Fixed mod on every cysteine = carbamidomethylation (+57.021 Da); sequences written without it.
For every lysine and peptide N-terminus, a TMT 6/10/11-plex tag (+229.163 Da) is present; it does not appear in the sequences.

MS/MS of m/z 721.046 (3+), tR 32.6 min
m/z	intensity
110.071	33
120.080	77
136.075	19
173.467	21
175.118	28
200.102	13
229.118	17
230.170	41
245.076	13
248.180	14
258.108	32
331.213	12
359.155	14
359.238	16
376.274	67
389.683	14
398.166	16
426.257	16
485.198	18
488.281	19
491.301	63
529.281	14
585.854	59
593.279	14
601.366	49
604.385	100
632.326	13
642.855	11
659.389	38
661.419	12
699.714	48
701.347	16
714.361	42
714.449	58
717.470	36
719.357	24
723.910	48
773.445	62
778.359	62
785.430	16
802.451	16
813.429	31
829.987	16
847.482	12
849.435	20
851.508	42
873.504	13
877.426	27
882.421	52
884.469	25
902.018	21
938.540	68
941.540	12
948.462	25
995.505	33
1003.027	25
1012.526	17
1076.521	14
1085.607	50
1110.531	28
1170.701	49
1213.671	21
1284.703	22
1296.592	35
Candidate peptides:
1. M(ox)TDQGVAQFSHLLEALR (0.99)
Modified residues: oxidation on M1
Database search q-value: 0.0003
Protein match: Aspartyl-tRNA synthetase-like protein (CTHT_0060810, G0SF50)
Residues: 579-595
Protein's organism: Chaetomium thermophilum
Measured neutral mass: 2160.116 Da
Order taken from the database: M1-D3, Q4-G5, A15-L16
Peak identities:
110.071,immonium H
120.080,immonium F
175.118,y1
230.170,whole tag
359.238,y3
426.257,y7^2+
488.281,y4
529.281,b3-64
593.279,b3
601.366,y5
642.855,y11^2+
699.714,precursor-64^3+
714.361,b5-64
714.449,y6
778.359,b5
813.429,b6-64
849.435,a6
851.508,y7
877.426,b6
884.469,b7-64
938.540,y8
948.462,b7
1012.526,b8-64
1076.521,b8
1085.607,y9
1213.671,y10
1284.703,y11

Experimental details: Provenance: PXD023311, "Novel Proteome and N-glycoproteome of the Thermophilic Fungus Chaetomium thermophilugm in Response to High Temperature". Species: Thermochaetoides thermophila. Sample conditions: strain: CGMCC 3.17990; material: mycelium; medium: CCM medium; time: 3 days growth; temperature: 30, 50 and 55 °C mixed in one TMT set; fraction: 12. For digestion, trypsin was used. Instrument: Q Exactive Plus; fragmentation: HCD.